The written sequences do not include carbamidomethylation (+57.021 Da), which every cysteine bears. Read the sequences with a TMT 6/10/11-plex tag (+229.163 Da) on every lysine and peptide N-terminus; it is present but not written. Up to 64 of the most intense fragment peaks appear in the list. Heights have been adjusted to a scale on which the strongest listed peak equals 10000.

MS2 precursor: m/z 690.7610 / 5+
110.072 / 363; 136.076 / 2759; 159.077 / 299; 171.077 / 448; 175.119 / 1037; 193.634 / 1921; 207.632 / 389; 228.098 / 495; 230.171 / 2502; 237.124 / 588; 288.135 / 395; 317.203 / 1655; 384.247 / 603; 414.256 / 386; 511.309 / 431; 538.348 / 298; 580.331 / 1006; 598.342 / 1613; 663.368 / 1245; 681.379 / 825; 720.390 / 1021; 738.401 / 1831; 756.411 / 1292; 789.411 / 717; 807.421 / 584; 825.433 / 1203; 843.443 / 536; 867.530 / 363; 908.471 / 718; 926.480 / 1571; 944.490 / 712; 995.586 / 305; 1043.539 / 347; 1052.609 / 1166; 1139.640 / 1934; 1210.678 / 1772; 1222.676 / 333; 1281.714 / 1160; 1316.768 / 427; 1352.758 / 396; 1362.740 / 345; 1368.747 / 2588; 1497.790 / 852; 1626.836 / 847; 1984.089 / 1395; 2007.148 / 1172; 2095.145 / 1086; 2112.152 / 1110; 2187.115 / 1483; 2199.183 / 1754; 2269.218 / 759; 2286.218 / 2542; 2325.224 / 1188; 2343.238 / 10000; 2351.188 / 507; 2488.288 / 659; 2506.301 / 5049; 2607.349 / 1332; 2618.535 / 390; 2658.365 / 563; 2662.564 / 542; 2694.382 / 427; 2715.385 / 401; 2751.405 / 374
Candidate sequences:
  SPPSTGSTYGSSQKEESAASGGAAYTKR - very high, 99%
Molecular formula: C138[13C]12H240N37[15N]3O52
Calculated mass: 3448.7679 Da
Mass error: +0.2 ppm
Matched intensity: 75%
Bonds covered: 23 of 27
Source protein: Thyroid hormone receptor-associated protein 3 (THRAP3, Q9Y2W1)
Precursor neutral mass: 3448.769 Da
Ions assigned: 175.119 y_1; 867.530 y_5; 995.586 y_7; 1052.609 y_8; 1139.640 y_9; 1210.678 y_10; 1281.714 y_11; 1368.747 y_12; 1497.790 y_13; 1626.836 y_14; 1984.089 y_15; 2112.152 y_16; 2199.183 y_17; 2286.218 y_18; 2343.238 y_19; 2506.301 y_20; 2607.349 y_21; 2694.382 y_22; 2751.405 y_23; 317.203 b_1; 414.256 b_2; 511.309 b_3; 598.342 b_4; 756.411 b_6; 843.443 b_7; 944.490 b_8; 2325.224 y_19-H2O; 2488.288 y_20-H2O; 580.331 b_4-H2O; 681.379 b_5-H2O; 738.401 b_6-H2O; 825.433 b_7-H2O; 926.480 b_8-H2O; 159.077 int TG; 136.076 imm Y; 230.171 whole tag

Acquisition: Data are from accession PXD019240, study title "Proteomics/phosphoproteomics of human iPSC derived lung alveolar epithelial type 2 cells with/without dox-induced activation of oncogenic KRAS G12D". The sample derives from Homo sapiens. The sample: strain: iPSC line with NKX2-1 GFP and SFTPC tdTomato reporters; material: iPSC-derived alveolar epithelial type 2 cells; genotype: doxycycline-inducible KRAS G12D in AAVS1; extract: whole proteome; tmt mix: doxycycline vs vehicle. Peptides were produced with trypsin as the protease. Measurements were performed with Q Exactive HF-X as the instrument. Where isotope peaks gave a fragment's charge, it was converted to its singly charged m/z.